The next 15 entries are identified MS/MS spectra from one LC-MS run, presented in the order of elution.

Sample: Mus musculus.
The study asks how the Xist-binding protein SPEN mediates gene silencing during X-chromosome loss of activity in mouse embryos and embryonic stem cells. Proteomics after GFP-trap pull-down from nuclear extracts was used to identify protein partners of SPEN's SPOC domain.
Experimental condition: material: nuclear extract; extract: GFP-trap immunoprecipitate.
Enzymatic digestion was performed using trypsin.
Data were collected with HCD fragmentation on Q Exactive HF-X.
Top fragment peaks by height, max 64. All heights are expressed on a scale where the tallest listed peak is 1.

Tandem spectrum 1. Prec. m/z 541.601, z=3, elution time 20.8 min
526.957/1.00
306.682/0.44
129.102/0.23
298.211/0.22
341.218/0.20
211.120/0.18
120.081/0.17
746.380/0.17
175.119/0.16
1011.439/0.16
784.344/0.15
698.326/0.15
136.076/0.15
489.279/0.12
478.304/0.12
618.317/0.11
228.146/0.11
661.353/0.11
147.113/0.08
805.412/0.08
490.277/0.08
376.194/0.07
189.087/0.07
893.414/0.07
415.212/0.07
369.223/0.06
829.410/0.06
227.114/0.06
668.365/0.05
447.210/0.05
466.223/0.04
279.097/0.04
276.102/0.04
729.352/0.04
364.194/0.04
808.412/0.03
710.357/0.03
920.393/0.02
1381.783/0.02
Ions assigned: y1+ (175.119), b2-NH3+ (211.120), b2+ (228.146), y5++ (306.682), y6++ (364.194), y3+ (369.223), y12++ (698.326), y6-NH3+ (710.357), b9+ (1011.439)
Peptide call: ARPPEESEDSRPPR
Conf.: fairly confident
Mods: none; Calculated mass: 1621.7808 Da; Source protein: Histone-lysine N-methyltransferase 2D (Kmt2d, Q6PDK2); Measured neutral mass: 1621.781 Da

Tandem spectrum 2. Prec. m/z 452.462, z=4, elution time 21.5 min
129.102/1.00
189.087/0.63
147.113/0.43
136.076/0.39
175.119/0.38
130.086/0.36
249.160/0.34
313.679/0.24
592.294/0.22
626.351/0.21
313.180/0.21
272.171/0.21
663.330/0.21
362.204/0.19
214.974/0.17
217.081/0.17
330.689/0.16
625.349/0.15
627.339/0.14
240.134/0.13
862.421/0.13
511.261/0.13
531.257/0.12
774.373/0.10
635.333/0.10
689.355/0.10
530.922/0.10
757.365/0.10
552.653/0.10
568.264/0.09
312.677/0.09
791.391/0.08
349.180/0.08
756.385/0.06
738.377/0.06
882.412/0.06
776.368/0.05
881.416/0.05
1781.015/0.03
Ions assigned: y1-H2O+ (129.102), y1-NH3+ (130.086), y1+ (147.113), a2+ (189.087), b2+ (217.081), y3+ (362.204), y14+++ (530.922), y14+++ isotope (531.257), y5+ (592.294), y6+ (663.330), y7+ (791.391), y8+ (862.421)
Peptide call: SENSHDFKAQATESQK
Conf.: fairly confident
Mods: none; Calculated mass: 1805.8180 Da; Source protein: LIM domain and actin-binding protein 1 (Lima1, Q9ERG0); Measured neutral mass: 1805.819 Da

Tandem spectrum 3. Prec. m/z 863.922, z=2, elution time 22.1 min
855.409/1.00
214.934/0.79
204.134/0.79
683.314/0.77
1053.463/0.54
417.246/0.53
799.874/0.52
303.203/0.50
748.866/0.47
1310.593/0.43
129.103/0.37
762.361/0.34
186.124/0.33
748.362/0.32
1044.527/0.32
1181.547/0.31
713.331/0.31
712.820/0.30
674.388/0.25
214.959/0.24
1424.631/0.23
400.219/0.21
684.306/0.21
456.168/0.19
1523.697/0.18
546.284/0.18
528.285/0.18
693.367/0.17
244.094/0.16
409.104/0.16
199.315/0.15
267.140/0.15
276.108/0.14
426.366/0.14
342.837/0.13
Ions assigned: y1-H2O+ (129.103), y2-H2O+ (186.124), y2+ (204.134), internal-EN (244.094), y3+ (303.203), y4-NH3+ (400.219), y4+ (417.246), b4+ (456.168), y5-H2O+ (528.285), y5+ (546.284), y6+ (674.388), b6+ (683.314), y13++ (693.367), b13++ (712.820), y14-H2O++ (748.866), b14++ (762.361), precursor-NH3++ (855.409), y10+ (1044.527), b10+ (1053.463), b11+ (1181.547), b12+ (1310.593), b13+ (1424.631), b14+ (1523.697)
Peptide call: (pyro)-QTENARPSGEKENVGK
Conf.: confident
Mods: cyclisation to pyroglutamate on the N-terminus; Calculated mass: 1725.8282 Da; Source protein: LIM domain and actin-binding protein 1 (Lima1, Q9ERG0); Measured neutral mass: 1725.829 Da

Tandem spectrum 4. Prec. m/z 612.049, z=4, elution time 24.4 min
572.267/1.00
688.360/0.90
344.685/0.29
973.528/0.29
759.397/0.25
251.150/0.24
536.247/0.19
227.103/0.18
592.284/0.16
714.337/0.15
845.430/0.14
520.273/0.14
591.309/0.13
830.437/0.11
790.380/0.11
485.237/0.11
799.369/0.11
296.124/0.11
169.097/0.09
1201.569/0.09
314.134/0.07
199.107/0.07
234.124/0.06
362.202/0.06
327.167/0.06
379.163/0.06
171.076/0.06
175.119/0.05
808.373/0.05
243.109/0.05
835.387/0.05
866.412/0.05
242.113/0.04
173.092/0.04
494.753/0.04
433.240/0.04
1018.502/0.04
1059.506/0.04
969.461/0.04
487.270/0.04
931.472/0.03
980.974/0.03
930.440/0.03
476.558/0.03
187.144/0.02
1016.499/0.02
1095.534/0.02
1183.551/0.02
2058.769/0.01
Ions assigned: internal-AP (169.097), y3-NH3++ (173.092), internal-PE-CO (199.107), internal-PE (227.103), internal-GSP (242.113), internal-SPE-H2O (296.124), internal-SPE (314.134), internal-APAS (327.167), y7++ (344.685), y3+ (362.202), y4+ (433.240), b14+++ (476.558), y5+ (520.273), y6+ (591.309), b12-H2O++ (592.284), y7+ (688.360), b14++ (714.337), y8+ (759.397), b16-H2O++ (799.369), b16++ (808.373), y9+ (830.437), b17-NH3++ (835.387), b12-H2O+ (1183.551), b12+ (1201.569)
Peptide call: KAKGPEEESTGSPESTAAPASASQK
Conf.: fairly confident
Mods: none; Calculated mass: 2444.1667 Da; Source protein: Kinesin-like protein KIF22 (Kif22, Q3V300); Measured neutral mass: 2444.167 Da

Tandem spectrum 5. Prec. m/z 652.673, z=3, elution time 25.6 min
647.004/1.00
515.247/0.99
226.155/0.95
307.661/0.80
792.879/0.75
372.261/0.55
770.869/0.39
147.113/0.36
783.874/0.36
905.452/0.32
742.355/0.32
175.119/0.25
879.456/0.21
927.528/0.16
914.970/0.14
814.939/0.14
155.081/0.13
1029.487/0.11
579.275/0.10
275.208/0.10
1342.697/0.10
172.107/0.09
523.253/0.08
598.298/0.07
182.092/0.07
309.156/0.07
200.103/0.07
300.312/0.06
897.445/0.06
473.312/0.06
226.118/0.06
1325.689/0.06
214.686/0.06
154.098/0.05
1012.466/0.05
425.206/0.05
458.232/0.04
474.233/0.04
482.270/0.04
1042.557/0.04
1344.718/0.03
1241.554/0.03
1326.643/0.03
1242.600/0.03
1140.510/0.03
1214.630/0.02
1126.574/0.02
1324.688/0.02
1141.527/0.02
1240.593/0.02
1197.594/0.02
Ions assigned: y1+ (147.113), internal-PG (155.081), internal-PGA (226.118), internal-PK (226.155), y2+ (275.208), b4++ (307.661), y3+ (372.261), y4+ (473.312), b8++ (515.247), b9++ (579.275), b13++ (742.355), b14-H2O++ (783.874), b14++ (792.879), b16++ (905.452), y9+ (927.528), b8-NH3+ (1012.466), b8+ (1029.487), y10+ (1042.557), b9-NH3+ (1140.510), y12+ (1214.630), b10-H2O+ (1240.593), y13-H2O+ (1324.688), y13+ (1342.697)
Peptide call: RRWDQTADQTPGATPKK
Conf.: confident
Mods: none; Calculated mass: 1954.9973 Da; Source protein: Splicing factor 3B subunit 1 (Sf3b1, Q99NB9); Measured neutral mass: 1954.997 Da

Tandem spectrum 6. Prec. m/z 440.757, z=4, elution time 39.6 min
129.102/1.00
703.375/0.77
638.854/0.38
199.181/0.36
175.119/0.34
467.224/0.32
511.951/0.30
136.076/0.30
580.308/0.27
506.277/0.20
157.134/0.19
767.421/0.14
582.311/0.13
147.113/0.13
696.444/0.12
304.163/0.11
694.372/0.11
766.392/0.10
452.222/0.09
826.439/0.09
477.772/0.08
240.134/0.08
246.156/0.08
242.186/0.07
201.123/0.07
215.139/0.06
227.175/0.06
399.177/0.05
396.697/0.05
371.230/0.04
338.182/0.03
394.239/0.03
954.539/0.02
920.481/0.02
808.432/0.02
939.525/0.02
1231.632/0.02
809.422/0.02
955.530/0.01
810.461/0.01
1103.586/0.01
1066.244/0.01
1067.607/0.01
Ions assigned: imm. Y (136.076), y1+ (175.119), a2+ (199.181), internal-LS (201.123), b2+ (227.175), internal-LK (242.186), y2+ (304.163), internal-LKE (371.230), b10+++ (394.239), y6++ (396.697), y3+ (467.224), y12+++ (511.951), y4+ (580.308), y9++ (582.311), y10++ (638.854), y11-H2O++ (694.372), y11++ (703.375), y12++ (767.421), y7+ (920.481)
Peptide call: LLKELSRKPDIYER
Conf.: confident
Mods: none; Calculated mass: 1758.9992 Da; Source protein: DNA replication licensing factor MCM4 (Mcm4, P49717); Measured neutral mass: 1758.999 Da

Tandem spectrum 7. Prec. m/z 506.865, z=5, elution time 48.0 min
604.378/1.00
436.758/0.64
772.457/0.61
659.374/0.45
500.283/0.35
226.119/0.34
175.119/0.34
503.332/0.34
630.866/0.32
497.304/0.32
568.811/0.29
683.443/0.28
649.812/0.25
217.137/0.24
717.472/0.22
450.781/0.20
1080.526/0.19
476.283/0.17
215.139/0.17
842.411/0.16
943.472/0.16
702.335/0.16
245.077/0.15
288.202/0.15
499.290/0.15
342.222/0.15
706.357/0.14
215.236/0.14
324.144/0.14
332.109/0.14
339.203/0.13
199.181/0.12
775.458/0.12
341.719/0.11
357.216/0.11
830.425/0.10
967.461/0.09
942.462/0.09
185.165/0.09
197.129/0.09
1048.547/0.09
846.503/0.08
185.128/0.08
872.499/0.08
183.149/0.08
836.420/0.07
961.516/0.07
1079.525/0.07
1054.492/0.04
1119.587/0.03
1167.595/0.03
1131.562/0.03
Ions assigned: a2+ (217.137), internal-SDE (332.109), y4+ (503.332), y5+ (604.378), b11++ (649.812), b12++ (706.357), y6+ (717.472), y7+ (846.503), y8+ (961.516), b8+ (967.461), y9+ (1048.547), y19++ (1079.525), y10+ (1119.587)
Peptide call: MLKVNDEHPAYLASDEITTVRK
Conf.: fairly confident
Mods: none; Calculated mass: 2529.2897 Da; Measured neutral mass: 2529.289 Da

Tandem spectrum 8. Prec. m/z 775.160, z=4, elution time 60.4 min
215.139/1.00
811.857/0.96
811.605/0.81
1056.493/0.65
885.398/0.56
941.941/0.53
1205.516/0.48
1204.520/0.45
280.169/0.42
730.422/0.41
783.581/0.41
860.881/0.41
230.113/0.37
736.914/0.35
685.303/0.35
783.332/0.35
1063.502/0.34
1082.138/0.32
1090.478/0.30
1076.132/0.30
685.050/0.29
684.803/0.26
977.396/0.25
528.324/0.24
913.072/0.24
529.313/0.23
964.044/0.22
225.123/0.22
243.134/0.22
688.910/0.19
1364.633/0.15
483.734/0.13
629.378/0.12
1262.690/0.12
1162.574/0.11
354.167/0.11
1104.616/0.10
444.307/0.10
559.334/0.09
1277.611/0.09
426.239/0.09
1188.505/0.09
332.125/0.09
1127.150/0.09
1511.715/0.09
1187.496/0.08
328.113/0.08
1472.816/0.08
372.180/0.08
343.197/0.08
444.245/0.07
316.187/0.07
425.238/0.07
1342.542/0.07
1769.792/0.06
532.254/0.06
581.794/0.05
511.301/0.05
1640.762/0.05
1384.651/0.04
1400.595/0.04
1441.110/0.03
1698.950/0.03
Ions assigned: a2+ (215.139), b2-H2O+ (225.123), b2+ (243.134), b3-H2O+ (354.167), b3+ (372.180), y4-NH3+ (511.301), y4+ (528.324), y5+ (629.378), y6+ (730.422), y13++ (736.914), y18++ (964.044), y9+ (1104.616), y21++ (1127.150), y11+ (1262.690), y13+ (1472.816)
Peptide call: EIESEEQNLVTKGPAPLGTFQVTTPQRK
Conf.: fairly confident
Mods: none; Calculated mass: 3096.6091 Da; Source protein: Delta(14)-sterol reductase LBR (Lbr, Q3U9G9); Measured neutral mass: 3096.611 Da
Apparently also in the isolation window: TITQIEEFSDVNEGEKEVMK (3+, m/z 776.04): b3+ (316.187), b4+ (444.245), y10+ (1162.574), y11+ (1277.611), y12+ (1364.633), y13+ (1511.715), y15+ (1769.792)

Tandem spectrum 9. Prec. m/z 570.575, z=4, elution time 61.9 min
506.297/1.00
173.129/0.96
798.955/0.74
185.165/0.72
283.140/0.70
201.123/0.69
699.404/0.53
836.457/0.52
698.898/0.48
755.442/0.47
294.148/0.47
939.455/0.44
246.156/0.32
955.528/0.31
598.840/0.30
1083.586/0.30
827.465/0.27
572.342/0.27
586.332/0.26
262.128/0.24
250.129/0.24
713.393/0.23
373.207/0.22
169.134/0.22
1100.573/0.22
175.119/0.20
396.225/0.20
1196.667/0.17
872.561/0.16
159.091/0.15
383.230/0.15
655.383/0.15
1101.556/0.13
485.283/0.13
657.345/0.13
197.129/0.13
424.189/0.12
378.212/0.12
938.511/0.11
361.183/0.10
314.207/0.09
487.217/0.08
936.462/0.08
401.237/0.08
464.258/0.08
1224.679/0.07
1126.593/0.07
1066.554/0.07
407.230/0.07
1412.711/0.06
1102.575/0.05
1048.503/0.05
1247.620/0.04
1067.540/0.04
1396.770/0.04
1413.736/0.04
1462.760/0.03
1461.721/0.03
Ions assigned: a2+ (173.129), y1+ (175.119), b2+ (201.123), b3+ (314.207), b10++ (598.840), b11++ (655.383), y10-NH3+ (1066.554), y10+ (1083.586), b10+ (1196.667)
Peptide call: LSLESRRPTRLHSGRSLGTR
Conf.: fairly confident
Mods: none; Calculated mass: 2278.2730 Da; Source protein: Uncharacterized protein (A730085E03Rik, Q8C4W7); Measured neutral mass: 2278.271 Da
Apparently also in the isolation window: ISLSILQQQLGRPEK (3+, m/z 570.67): y3+ (373.207), b4+ (401.237), y6+ (699.404), y7+ (827.465), y8+ (955.528), y12+ (1396.770)

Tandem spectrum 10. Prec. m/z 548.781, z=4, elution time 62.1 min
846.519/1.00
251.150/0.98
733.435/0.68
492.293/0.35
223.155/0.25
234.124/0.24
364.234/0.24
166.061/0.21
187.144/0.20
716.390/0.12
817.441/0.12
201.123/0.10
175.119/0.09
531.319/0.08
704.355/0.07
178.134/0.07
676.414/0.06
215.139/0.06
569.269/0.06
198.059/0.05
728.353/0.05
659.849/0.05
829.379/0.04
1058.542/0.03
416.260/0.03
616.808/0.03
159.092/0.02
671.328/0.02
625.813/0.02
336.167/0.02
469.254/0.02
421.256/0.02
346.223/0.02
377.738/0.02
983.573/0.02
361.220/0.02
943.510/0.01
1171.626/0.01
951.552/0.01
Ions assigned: y1+ (175.119), y5++ (336.167), y3+ (469.254), b11++ (569.269), b12-H2O++ (616.808), b12++ (625.813), y5+ (671.328), y6+ (728.353)
Peptide call: IGRQHQAGSDSLLTGMAFFR
Conf.: fairly confident
Mods: none; Calculated mass: 2191.0957 Da; Source protein: CCR4-NOT transcription complex subunit 8 (Cnot8, Q9D8X5); Measured neutral mass: 2191.095 Da

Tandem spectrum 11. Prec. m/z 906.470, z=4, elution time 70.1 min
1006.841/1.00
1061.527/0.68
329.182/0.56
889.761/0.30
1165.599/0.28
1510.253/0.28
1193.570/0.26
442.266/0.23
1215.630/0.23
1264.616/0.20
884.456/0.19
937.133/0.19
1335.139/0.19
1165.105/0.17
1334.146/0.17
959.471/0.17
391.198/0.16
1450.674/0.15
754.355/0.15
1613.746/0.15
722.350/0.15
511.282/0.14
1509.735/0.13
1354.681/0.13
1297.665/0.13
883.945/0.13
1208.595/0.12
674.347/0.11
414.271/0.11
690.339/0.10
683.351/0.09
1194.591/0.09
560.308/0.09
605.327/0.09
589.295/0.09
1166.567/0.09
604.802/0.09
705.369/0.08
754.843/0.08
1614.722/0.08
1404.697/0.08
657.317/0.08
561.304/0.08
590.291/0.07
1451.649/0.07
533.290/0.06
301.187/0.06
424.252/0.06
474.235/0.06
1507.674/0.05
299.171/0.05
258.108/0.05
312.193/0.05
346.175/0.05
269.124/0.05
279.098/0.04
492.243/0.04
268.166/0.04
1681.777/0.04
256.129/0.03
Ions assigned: a3+ (301.187), internal-PLT (312.193), b3+ (329.182), internal-NLY (391.198), a4+ (414.271), y7++ (424.252), b4+ (442.266), internal-LTNY (492.243), y9++ (511.282), internal-PLTNY (589.295), b5+ (605.327), y26+++ (1006.841), y20++ (1165.105), y20++ isotope (1165.599), y21++ (1215.630), y24++ (1404.697)
Peptide call: TINLYPLTNYTFGTKEPLYEKDSSVAARFQR
Conf.: fairly confident
Mods: none; Calculated mass: 3621.8467 Da; Source protein: Cleavage and polyadenylation specificity factor subunit 5 (Nudt21, Q9CQF3); Measured neutral mass: 3621.851 Da

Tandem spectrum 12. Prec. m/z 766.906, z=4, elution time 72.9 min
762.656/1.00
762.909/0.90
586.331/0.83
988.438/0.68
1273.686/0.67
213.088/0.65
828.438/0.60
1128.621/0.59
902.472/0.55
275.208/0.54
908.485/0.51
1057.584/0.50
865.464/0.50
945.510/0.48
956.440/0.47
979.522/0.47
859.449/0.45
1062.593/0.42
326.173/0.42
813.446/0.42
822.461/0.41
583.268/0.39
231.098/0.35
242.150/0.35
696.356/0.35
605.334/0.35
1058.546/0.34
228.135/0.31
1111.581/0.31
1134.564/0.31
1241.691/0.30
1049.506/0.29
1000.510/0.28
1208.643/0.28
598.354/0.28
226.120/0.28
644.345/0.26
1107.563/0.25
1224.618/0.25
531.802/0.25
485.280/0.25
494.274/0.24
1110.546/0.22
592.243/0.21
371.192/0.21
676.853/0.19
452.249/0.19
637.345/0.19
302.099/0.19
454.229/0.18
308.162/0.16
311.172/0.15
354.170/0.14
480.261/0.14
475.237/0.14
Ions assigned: b2-H2O+ (213.088), b2+ (231.098), y4-H2O++ (242.150), y2+ (275.208), internal-GDE (302.099), b3-H2O+ (326.173), internal-LQE (371.192), internal-PPEK (452.249), b4-H2O+ (454.229), b5-H2O+ (583.268), y5+ (598.354), y17+++ (644.345), b6-H2O+ (696.356), precursor-NH3++++ (762.656), precursor-NH3++++ isotope (762.909), y15++ (828.438), y24+++ (945.510), y9+ (1057.584), y10-NH3+ (1111.581), y10+ (1128.621), b9+ (1134.564), y11+ (1241.691)
Peptide call: ETLQELYKEFKGDEILAATMRPPEKK
Conf.: fairly confident
Mods: none; Calculated mass: 3063.5951 Da; Source protein: RING-type E3 ubiquitin-protein ligase PPIL2 (Ppil2, Q9D787); Measured neutral mass: 3063.595 Da

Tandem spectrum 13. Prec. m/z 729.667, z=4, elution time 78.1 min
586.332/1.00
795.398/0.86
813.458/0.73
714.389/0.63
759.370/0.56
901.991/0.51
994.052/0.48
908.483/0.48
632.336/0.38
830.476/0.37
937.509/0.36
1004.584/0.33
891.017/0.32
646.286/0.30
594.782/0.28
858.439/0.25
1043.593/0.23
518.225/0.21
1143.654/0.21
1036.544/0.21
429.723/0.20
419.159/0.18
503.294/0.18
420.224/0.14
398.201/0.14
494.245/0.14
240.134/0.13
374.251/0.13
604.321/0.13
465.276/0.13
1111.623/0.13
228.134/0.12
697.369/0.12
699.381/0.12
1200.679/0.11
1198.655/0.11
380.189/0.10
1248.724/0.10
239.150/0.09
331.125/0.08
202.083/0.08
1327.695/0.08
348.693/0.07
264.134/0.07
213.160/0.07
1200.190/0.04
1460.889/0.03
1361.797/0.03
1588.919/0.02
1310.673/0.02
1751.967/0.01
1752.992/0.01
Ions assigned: internal-LV (213.160), internal-VQ (228.134), b2-H2O+ (239.150), b2-NH3+ (240.134), y3+ (374.251), y6++ (398.201), b3+ (420.224), b8++ (465.276), y4+ (503.294), y5+ (632.336), b6-H2O+ (699.381), y6+ (795.398), b7-NH3+ (813.458), b7+ (830.476), b16++ (891.017), y15++ (901.991), y7+ (908.483), y16++ (937.509), y17++ (994.052), b18++ (1004.584), y8+ (1036.544), y18++ (1043.593), y20++ (1143.654), b21-NH3++ (1198.655), y21++ (1200.190), y22++ (1248.724)
Peptide call: KQYPISLVLAPTRELAVQIYEEARK
Conf.: confident
Mods: none; Calculated mass: 2914.6280 Da; Measured neutral mass: 2914.639 Da

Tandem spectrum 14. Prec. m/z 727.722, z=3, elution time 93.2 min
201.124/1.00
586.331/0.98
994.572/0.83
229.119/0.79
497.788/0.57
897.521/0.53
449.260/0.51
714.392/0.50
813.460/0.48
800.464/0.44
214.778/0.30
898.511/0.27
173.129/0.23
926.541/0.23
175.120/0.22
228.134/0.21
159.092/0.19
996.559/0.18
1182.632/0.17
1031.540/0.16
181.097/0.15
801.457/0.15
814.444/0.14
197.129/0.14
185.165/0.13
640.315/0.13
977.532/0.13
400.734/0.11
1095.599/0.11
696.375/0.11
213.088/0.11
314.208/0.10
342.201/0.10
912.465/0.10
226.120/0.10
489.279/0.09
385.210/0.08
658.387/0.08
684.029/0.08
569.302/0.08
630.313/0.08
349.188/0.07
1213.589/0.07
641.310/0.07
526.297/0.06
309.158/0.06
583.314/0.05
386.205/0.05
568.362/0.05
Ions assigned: imm. W (159.092), y1+ (175.120), a2+ (201.124), b2+ (229.119), a3+ (314.208), b3+ (342.201), internal-PTVS (385.210), y8++ (400.734), y9++ (449.260), y10-NH3++ (489.279), y10++ (497.788), y12-NH3++ (583.314), y8+ (800.464), y9+ (897.521), y10-NH3+ (977.532), y10+ (994.572), y11+ (1095.599), y12+ (1182.632)
Peptide call: DLLPTVSSWSTPPPSSLAGLR
Conf.: fairly confident
Mods: none; Calculated mass: 2180.1477 Da; Source protein: Proline/serine-rich coiled-coil protein 1 (Psrc1, Q9D0P7); Measured neutral mass: 2180.144 Da

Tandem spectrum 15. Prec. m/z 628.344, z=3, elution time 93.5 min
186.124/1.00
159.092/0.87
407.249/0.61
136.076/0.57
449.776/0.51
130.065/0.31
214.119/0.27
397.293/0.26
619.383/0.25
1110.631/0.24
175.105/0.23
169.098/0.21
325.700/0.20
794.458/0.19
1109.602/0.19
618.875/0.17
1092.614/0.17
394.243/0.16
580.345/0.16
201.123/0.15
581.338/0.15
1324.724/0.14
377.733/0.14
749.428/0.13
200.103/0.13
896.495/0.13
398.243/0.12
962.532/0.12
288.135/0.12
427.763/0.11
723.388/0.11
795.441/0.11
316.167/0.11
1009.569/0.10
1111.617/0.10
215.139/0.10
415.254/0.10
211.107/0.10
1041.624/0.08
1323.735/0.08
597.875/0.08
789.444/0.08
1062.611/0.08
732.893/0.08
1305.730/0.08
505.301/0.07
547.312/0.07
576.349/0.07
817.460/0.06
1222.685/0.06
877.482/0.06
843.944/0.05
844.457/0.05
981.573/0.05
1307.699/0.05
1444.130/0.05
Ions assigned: imm. W (159.092), y2+ (175.105), a2+ (186.124), b2+ (214.119), internal-PVRDI (581.338), b7+ (794.458), b9+ (962.532), b10+ (1109.602), b11+ (1222.685), b12-H2O+ (1305.730), b12+ (1323.735)
Peptide call: NVPVRDIPAFLTWAQVG
Conf.: fairly confident
Mods: none; Calculated mass: 1882.0101 Da; Source protein: Telomerase-binding protein EST1A (Smg6, P61406); Measured neutral mass: 1882.010 Da